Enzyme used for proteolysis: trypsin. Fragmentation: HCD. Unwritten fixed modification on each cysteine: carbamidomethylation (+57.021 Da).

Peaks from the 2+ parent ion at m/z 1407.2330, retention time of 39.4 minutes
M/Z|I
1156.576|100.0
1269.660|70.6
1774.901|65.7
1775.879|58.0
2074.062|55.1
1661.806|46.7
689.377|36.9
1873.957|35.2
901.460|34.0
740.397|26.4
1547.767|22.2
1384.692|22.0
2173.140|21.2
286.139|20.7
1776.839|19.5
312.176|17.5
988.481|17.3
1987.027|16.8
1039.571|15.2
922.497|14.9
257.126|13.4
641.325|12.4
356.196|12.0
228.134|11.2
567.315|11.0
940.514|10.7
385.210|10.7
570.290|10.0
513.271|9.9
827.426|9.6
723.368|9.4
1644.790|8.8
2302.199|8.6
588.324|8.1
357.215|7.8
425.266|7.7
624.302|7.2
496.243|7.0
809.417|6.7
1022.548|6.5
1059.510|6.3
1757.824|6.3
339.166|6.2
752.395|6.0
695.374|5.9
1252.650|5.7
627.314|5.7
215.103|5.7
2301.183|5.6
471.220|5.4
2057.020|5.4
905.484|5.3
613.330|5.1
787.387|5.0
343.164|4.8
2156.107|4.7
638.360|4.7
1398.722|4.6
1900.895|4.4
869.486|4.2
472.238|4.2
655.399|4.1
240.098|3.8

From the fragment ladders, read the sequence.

The 2+ precursor ion, m/z 1407.2330, has neutral mass 2812.451 Da.

y ladder, read from the C-terminal end, beginning with water plus a proton (19.018):
y2 312.176: +293.158 = a gap that could be H + R
y3 425.266: +113.090 = L/I
y4 588.324: +163.058 = Y
y5 689.377: +101.053 = T
y7 901.460: +212.083 = a gap that could be D + P
y8 988.481: +87.021 = S
y9 1059.510: +71.029 = A
y10 1156.576: +97.066 = P
y11 1269.660: +113.084 = L/I
y12 1384.692: +115.032 = D
y13 1547.767: +163.075 = Y
y14 1661.806: +114.039 = N
y15 1774.901: +113.095 = L/I
y16 1873.957: +99.056 = V
y17 1987.027: +113.070 = L/I
y18 2074.062: +87.035 = S
y19 2173.140: +99.078 = V
y20 2301.183: +128.043 = Q
MH+ exceeds the last y ion by 512.28, corresponding to an open gap

Start at 1.007 (a proton) and follow the b series from the N-terminus:
b ion 286.139: +285.132 = a gap that could be E + R, or V + W
b ion 385.210: +99.071 = V
b ion 513.271: +128.061 = Q
b ion 641.325: +128.054 = Q
b ion 740.397: +99.072 = V
b ion 827.426: +87.029 = S
b ion 940.514: +113.088 = L/I
b ion 1039.571: +99.057 = V

Reading, N- to C-terminus: [285.132 Da]VQQVSLVLNYDLPAS[212.083 Da]TYL[293.158 Da] (unresolved stretches are given as masses). L stands for leucine or isoleucine, which have the same mass.

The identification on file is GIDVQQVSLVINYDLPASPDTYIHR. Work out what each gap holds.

GID weighs 285.132, for the gap of 285.132.
PD weighs 212.080, for the gap of 212.083.
HR weighs 293.160, for the gap of 293.158.
Calculated mass 2812.440 Da; observed 2812.451 Da.

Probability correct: 99%
Peak identities: int DV = 215.103; int VQ = 228.134; int QQ = 257.126; b3+ = 286.139; y2+ = 312.176; int DVQ = 343.164; int VQQ = 356.196; a4+ = 357.215; b4+ = 385.210; y3+ = 425.266; int DVQQ = 471.220; b5-NH3+ = 496.243; b5+ = 513.271; y4+ = 588.324; a6+ = 613.330; b6-NH3+ = 624.302; b6+ = 641.325; y5+ = 689.377; b7-NH3+ = 723.368; b7+ = 740.397; y6-NH3+ = 787.387; b8-H2O+ = 809.417; b8+ = 827.426; y7+ = 901.460; b9-H2O+ = 922.497; b9+ = 940.514; y8+ = 988.481; b10-NH3+ = 1022.548; b10+ = 1039.571; y9+ = 1059.510; y10+ = 1156.576; y11-NH3+ = 1252.650; y11+ = 1269.660; y12+ = 1384.692; precursor-NH3++ = 1398.722; y13+ = 1547.767; y14-NH3+ = 1644.790; y14+ = 1661.806; y15-NH3+ = 1757.824; y15+ = 1774.901; y16+ = 1873.957; y17+ = 1987.027; y18-NH3+ = 2057.020; y18+ = 2074.062; y19-NH3+ = 2156.107; y19+ = 2173.140; y20+ = 2301.183; y20+ isotope = 2302.199